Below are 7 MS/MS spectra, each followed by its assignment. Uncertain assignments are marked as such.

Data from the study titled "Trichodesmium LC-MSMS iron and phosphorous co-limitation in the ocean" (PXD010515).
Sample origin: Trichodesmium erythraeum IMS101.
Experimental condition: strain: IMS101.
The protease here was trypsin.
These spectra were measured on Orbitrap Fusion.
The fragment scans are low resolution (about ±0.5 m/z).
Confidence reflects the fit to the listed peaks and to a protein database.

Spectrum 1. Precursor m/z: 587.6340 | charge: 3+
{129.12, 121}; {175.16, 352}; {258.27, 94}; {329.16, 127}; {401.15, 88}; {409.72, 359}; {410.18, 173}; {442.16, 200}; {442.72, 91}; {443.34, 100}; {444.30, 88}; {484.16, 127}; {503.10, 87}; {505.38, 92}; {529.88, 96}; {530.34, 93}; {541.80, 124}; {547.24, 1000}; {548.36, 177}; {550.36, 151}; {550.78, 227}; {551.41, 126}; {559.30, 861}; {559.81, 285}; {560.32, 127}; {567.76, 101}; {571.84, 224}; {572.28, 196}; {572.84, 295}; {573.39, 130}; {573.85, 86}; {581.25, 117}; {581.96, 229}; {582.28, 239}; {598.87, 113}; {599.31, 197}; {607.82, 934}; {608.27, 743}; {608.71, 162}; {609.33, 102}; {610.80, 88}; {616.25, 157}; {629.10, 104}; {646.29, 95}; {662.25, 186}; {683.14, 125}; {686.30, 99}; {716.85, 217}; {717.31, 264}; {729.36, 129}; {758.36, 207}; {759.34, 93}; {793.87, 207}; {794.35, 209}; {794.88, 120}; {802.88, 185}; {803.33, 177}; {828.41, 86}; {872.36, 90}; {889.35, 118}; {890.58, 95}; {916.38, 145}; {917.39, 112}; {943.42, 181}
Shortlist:
- RGDIVSTVDRN[Deamidated]GVTDR (0.99)
Modifications: deamidation on N11
Monoisotopic mass: 1759.8813 Da
From protein: Carboxyl-terminal-processing protease (Tery_4518, Q10W72)
Location: 279-294
Measured neutral mass: 1759.880 Da
Order taken from the database: G2-D3, G12-V13, T14-D15
Fragment annotation: 175.16 (y1); 547.24 (y5); 662.25 (y6); 409.72 (y7^2); 567.76 (y10^2); 610.80 (y11^2); 717.31 (y13^2); 802.88 (y15^2); 329.16 (b3); 442.16 (b4); 729.36 (b7); 828.41 (b8); 943.42 (b9); 550.78 (b10^2); 607.82 (b11^2); 686.30 (b13^2); 598.87 (b11-18^2); 793.87 (b15^2 or y15-18^2); 548.36 (y5 13C)

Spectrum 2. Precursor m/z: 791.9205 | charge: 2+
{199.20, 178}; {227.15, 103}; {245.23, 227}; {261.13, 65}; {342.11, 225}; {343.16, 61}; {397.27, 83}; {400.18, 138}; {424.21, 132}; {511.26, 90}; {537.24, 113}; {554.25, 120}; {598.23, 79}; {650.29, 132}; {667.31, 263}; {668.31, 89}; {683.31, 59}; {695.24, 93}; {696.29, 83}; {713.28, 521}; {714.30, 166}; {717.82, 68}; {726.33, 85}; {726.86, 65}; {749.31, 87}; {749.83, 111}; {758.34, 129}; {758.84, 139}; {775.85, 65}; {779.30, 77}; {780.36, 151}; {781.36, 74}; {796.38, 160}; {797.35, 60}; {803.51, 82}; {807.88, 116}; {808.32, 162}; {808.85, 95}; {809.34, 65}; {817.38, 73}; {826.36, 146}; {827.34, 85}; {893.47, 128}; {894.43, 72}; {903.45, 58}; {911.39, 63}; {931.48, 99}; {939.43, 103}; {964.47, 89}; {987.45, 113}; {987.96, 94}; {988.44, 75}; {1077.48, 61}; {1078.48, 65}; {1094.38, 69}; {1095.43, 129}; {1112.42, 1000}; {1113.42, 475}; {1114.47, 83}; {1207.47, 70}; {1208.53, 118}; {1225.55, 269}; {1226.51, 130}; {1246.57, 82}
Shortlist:
- LN[Deamidated]GNPGLENSDILII (0.90)
- LNGN[Deamidated]PGLENSDILII (0.05)
The fragments leave the site open.
Modifications: deamidation on N2
Monoisotopic mass: 1581.8250 Da
From protein: Hemolysin-type calcium-binding region (Tery_1355, Q116A6)
Location: 609-623
Measured neutral mass: 1581.826 Da
Order taken from the database: L1-N4, P5-G6, N9-D11
Fragment annotation for the first candidate: 245.23 (y2); 400.18 (b4); 554.25 (b6); 667.31 (b7); 796.38 (b8); 1112.42 (b11); 1225.55 (b12); 227.15 (y2-18); 537.24 (b6-17); 650.29 (b7-17); 779.30 (b8-17); 893.47 (b9-17); 1094.38 (b11-18); 1095.43 (b11-17); 1207.47 (b12-18); 1208.53 (b12-17); 668.31 (b7 13C); 797.35 (b8 13C); 894.43 (b9-17 13C); 1113.42 (b11 13C); 1226.51 (b12 13C)

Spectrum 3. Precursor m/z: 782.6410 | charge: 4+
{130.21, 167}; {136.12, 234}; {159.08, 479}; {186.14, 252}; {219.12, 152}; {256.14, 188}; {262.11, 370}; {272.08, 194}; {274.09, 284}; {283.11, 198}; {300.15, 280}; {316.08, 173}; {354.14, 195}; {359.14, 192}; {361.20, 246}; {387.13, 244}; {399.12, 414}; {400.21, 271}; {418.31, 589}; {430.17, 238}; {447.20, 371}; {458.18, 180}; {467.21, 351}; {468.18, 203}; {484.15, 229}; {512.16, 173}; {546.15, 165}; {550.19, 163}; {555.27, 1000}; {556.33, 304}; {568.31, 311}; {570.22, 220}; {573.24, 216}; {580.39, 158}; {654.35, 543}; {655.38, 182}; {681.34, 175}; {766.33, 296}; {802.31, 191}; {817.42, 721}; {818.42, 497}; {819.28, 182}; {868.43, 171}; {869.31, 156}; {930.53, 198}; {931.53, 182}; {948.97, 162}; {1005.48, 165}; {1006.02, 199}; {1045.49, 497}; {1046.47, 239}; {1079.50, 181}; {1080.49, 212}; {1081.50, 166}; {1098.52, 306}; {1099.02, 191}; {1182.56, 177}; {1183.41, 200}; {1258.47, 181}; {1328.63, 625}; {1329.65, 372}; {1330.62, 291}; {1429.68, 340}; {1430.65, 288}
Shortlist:
- ANNM[Oxidation]VASDLWISEHITPWDIYVHGLTK at M+1 (0.99)
Modifications: oxidation on M4
Monoisotopic mass: 3125.5281 Da
From protein: Polyamine aminopropyltransferase (speE, Q117N7)
Location: 2-28
Measured neutral mass: 3126.535 Da (M+1 peak)
Order taken from the database: A1-N2, A6-L9, I11-I15, P17-W18, L25-K27
Fragment annotation: 361.20 (y3); 418.31 (y4); 555.27 (y5); 654.35 (y6); 817.42 (y7); 930.53 (y8); 1045.49 (y9); 1328.63 (y11); 1429.68 (y12); 1005.48 (y17^2); 1098.52 (y18^2); 186.14 (b2); 300.15 (b3); 447.20 (b4); 546.15 (b5); 1099.02 (b19^2); 283.11 (b3-17); 430.17 (b4-17); 802.31 (b8-17); 272.08 (a3); 136.12 (Imm-Y); 159.08 (Imm-W); 556.33 (y5 13C); 655.38 (y6 13C); 1046.47 (y9 13C); 1329.65 (y11 13C); 1430.65 (y12 13C)

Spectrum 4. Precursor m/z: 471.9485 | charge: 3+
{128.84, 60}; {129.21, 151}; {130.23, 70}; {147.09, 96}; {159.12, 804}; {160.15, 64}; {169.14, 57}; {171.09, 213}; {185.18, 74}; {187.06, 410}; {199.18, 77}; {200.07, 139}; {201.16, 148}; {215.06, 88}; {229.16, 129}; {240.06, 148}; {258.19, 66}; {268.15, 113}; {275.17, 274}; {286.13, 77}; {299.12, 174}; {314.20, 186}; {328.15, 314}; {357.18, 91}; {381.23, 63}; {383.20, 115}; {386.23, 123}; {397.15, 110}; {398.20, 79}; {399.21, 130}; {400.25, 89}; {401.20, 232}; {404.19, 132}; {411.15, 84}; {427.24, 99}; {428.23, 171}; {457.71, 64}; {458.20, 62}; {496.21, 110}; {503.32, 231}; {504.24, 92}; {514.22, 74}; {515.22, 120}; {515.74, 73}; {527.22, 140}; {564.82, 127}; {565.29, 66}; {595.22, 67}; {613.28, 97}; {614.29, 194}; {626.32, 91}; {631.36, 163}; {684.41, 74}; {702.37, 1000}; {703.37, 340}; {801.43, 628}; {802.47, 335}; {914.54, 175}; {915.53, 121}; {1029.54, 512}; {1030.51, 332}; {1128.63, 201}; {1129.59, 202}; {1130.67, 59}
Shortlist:
- VSVVDLVAQVEKK (0.99)
Modifications: none
Monoisotopic mass: 1412.8239 Da
From protein: Glyceraldehyde-3-phosphate dehydrogenase (Tery_4030, Q10XH6)
Location: 242-254
Measured neutral mass: 1412.824 Da
Order taken from the database: V1-S2
Fragment annotation: 147.09 (y1); 275.17 (y2); 404.19 (y3); 503.32 (y4); 631.36 (y5); 702.37 (y6); 801.43 (y7); 401.20 (y7^2); 914.54 (y8); 457.71 (y8^2); 1029.54 (y9); 515.22 (y9^2); 1128.63 (y10); 564.82 (y10^2); 187.06 (b2); 286.13 (b3); 613.28 (b6); 386.23 (y3-18); 169.14 (b2-18); 268.15 (b3-18); 595.22 (b6-18); 383.20 (b8-18^2); 159.12 (a2); 357.18 (a4 or b7^2); 614.29 (y11^2 or y5-17); 504.24 (y4 13C); 703.37 (y6 13C); 802.47 (y7 13C); 915.53 (y8 13C); 1030.51 (y9 13C)

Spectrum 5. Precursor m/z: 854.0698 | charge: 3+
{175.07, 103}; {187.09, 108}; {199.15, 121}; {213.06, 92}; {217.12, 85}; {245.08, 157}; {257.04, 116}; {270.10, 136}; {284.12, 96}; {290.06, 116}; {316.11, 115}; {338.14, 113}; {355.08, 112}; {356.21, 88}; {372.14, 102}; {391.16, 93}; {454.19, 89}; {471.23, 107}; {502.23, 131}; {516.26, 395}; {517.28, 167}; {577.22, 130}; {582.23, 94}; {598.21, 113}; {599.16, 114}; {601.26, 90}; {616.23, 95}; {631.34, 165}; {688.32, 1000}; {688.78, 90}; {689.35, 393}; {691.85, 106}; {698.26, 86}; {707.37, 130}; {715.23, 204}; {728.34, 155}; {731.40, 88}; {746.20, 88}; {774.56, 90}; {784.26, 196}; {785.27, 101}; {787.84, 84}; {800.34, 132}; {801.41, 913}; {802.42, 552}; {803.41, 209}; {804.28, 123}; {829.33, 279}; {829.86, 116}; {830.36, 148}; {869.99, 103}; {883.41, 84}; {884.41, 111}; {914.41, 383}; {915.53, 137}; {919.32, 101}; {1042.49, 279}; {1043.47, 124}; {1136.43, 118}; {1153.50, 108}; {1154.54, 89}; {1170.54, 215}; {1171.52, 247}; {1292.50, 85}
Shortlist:
- N[Deamidated]EAGQDVSVTC[Carbamidomethyl]EVQQLLGDNQVR (0.95)
Modifications: deamidation on N1 and carbamidomethylation on C11
Monoisotopic mass: 2559.1871 Da
From protein: ATP synthase subunit beta (atpD, Q10Z38)
Location: 43-65
Measured neutral mass: 2559.188 Da
Order taken from the database: N1-E2, G4-D6, S8-C11, E12-V13, N20-V22
Fragment annotation: 175.07 (y1); 516.26 (y4); 631.34 (y5); 688.32 (y6); 801.41 (y7); 914.41 (y8); 1042.49 (y9); 1170.54 (y10); 245.08 (b2); 316.11 (b3); 616.23 (b6); 715.23 (b7); 582.23 (b11^2); 355.08 (b4-18); 598.21 (b6-18); 599.16 (b6-17); 698.26 (b7-17); 784.26 (b8-18); 883.41 (b9-18); 217.12 (a2); 517.28 (y4 13C); 802.42 (y7 13C); 915.53 (y8 13C); 1043.47 (y9 13C)

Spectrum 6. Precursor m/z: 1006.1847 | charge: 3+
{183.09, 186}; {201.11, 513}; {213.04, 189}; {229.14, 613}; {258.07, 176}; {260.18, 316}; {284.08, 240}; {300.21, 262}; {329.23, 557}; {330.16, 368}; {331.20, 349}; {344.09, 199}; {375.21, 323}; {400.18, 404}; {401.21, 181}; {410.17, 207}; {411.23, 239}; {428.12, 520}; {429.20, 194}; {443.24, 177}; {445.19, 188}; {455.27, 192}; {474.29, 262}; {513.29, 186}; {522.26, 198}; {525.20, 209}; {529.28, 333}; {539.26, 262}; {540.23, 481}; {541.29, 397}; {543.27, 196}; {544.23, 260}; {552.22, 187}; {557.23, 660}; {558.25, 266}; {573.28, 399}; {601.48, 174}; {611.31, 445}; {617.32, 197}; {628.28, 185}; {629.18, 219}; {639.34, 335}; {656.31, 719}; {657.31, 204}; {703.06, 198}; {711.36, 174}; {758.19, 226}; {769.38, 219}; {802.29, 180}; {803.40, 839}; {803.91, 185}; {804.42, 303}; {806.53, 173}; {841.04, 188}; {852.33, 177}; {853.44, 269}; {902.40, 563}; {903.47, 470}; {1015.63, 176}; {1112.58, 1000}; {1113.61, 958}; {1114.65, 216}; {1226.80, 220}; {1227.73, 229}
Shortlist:
- DIAQEVISTLGNN[Deamidated]GTFENPIVTEVVDLK (0.70)
- DIAQEVISTLGN[Deamidated]NGTFENPIVTEVVDLK (0.10)
- DIAQEVISTLGNNGTFEN[Deamidated]PIVTEVVDLK (0.05)
From protein: Peptide methionine sulfoxide reductase MsrA (msrA, Q119G2)
Location: 107-134
Measured neutral mass: 3015.532 Da
Fragment annotation for the first candidate: 260.18 (y2); 375.21 (y3); 474.29 (y4); 573.28 (y5); 803.40 (y7); 902.40 (y8); 1015.63 (y9); 1112.58 (y10); 1226.80 (y11); 802.29 (y14^2); 229.14 (b2); 300.21 (b3); 428.12 (b4); 557.23 (b5); 656.31 (b6); 769.38 (b7); 410.17 (b4-18); 411.23 (b4-17); 539.26 (b5-18); 540.23 (b5-17); 201.11 (a2); 628.28 (a6); 429.20 (b4 13C); 558.25 (b5 13C); 657.31 (b6 13C)

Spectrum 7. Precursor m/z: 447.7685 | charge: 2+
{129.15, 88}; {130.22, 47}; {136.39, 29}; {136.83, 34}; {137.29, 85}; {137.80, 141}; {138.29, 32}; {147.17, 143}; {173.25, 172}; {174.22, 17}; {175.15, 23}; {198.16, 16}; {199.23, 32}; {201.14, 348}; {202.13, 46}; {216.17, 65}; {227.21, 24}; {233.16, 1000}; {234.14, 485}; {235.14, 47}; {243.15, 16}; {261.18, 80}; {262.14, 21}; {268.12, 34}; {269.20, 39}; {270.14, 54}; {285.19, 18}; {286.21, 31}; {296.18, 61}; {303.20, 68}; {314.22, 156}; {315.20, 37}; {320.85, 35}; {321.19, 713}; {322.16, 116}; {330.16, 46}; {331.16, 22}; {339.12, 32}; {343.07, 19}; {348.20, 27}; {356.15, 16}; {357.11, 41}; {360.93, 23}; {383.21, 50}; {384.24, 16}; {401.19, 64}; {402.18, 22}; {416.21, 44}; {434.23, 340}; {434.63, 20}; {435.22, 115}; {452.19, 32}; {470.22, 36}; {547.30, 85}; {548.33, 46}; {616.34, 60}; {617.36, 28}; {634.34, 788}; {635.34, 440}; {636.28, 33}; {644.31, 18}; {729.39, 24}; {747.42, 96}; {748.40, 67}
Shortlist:
- FISLISSK (0.99)
Modifications: none
Monoisotopic mass: 893.5222 Da
From protein: ATP synthase gamma chain (atpG, Q112Z7)
Location: 177-184
Measured neutral mass: 893.522 Da
Order taken from the database: none
Fragment annotation: 147.17 (y1); 234.14 (y2); 321.19 (y3); 434.23 (y4); 547.30 (y5); 634.34 (y6); 747.42 (y7); 261.18 (b2); 348.20 (b3); 129.15 (y1-18); 216.17 (y2-18); 303.20 (y3-18); 416.21 (y4-18); 616.34 (y6-18); 729.39 (y7-18); 243.15 (b2-18); 330.16 (b3-18); 233.16 (a2)